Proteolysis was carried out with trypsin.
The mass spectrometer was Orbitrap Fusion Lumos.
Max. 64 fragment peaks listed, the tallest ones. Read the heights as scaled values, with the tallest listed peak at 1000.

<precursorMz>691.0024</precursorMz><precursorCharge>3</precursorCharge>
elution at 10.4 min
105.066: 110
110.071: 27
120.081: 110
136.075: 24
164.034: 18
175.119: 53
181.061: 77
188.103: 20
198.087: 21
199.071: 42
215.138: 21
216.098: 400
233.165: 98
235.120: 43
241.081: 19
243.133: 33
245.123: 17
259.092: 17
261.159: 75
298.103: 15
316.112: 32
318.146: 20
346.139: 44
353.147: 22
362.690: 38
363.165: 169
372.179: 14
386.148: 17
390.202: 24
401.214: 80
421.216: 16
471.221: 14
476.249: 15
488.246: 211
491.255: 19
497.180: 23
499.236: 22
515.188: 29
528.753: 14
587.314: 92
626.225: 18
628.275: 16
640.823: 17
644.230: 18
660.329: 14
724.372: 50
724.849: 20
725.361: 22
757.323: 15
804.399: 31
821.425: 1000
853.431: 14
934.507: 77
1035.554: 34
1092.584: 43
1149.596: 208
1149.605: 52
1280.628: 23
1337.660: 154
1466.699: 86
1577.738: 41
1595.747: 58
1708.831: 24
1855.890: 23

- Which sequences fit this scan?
  SQFLEEGMGGTIPHVSPER
Reliability: high

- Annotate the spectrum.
  175.119 is y_1, 401.214 is y_3, 488.246 is y_4, 587.314 is y_5, 724.372 is y_6, 362.690 is y_6++, 821.425 is y_7, 934.507 is y_8, 1035.554 is y_9, 1092.584 is y_10, 1149.605 is y_11, 1280.628 is y_12, 640.823 is y_12++, 1337.660 is y_13, 1466.699 is y_14, 1595.747 is y_15, 1708.831 is y_16, 1855.890 is y_17, 216.098 is b_2, 363.165 is b_3, 476.249 is b_4, 471.221 is y_4-NH3, 804.399 is y_7-NH3, 660.329 is y_13-H2O++, 724.849 is y_14-H2O++, 1577.738 is y_15-H2O, 198.087 is b_2-H2O, 199.071 is b_2-NH3, 346.139 is b_3-NH3, 188.103 is a_2, 215.138 is internal TI, 233.165 is internal FL-CO, 235.120 is internal PH, 241.081 is internal EE-H2O, 243.133 is internal LE, 259.092 is internal EE, 261.159 is internal FL, 298.103 is internal EEG-H2O, 316.112 is internal EEG, 390.202 is internal FLE, 421.216 is internal PHVS, 110.071 is immonium H, 120.081 is immonium F

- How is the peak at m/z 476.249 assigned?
  For m/z 476.249, the assignment is b_4: the first 4 residues (SQFL), charge 1+.

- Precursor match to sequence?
  Calculated m/z: 691.0020; error: +0.6 ppm.

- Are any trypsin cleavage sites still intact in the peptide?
  No missed cleavages.